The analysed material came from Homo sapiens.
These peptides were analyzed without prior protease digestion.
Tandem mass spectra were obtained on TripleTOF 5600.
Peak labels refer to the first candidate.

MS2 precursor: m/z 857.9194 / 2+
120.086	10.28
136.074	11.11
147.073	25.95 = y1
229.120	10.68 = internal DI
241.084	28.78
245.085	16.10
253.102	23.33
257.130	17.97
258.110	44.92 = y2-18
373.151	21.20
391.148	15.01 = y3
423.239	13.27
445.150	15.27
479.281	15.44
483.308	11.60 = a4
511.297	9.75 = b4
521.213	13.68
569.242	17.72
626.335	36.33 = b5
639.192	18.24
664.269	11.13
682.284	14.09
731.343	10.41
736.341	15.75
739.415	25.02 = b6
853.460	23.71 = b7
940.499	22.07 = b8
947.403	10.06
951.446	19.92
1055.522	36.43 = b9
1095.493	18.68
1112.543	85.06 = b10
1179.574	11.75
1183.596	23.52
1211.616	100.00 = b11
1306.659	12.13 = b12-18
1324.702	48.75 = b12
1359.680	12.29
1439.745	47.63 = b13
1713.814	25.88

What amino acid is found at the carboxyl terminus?
Glutamine, Q.

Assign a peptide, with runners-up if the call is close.
FILHDINSDGVLDEQ, 99%

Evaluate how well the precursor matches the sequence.
The error is +1.9 ppm relative to the theoretical m/z of 857.9178.

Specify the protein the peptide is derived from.
Nucleobindin-1 (NUCB1, Q02818), residues 249 to 263.

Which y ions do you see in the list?
y1 and y3.